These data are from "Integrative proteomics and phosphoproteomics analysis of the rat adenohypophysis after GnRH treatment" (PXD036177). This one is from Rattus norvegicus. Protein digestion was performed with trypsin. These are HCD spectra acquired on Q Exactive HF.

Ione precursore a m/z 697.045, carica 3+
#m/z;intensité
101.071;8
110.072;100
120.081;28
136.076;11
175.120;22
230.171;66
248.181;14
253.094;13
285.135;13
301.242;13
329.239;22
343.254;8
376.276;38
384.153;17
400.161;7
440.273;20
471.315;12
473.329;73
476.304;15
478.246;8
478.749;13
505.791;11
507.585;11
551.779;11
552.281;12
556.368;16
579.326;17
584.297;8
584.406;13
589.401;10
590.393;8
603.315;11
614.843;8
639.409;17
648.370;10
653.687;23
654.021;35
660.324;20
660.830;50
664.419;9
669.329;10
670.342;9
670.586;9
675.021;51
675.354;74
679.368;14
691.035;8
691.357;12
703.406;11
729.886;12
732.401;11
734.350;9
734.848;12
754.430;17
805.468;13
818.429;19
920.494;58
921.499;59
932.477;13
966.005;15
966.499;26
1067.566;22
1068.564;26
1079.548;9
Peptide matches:
* [+229.1629]-K[+229.1629]YEMFAQ[+0.9840]TLQQSR [70%]
Peak identities:
101.071  imm(Q)
120.081  imm(F)
136.076  imm(Y)
175.120  y1
230.171  cleaved tag
440.273  b3^2
505.791  b4^2
579.326  b5^2
614.843  b6^2
679.368  b7^2
691.035  precursor-H2O^3
729.886  b8^2
732.401  y6
932.477  y8
1079.548  y9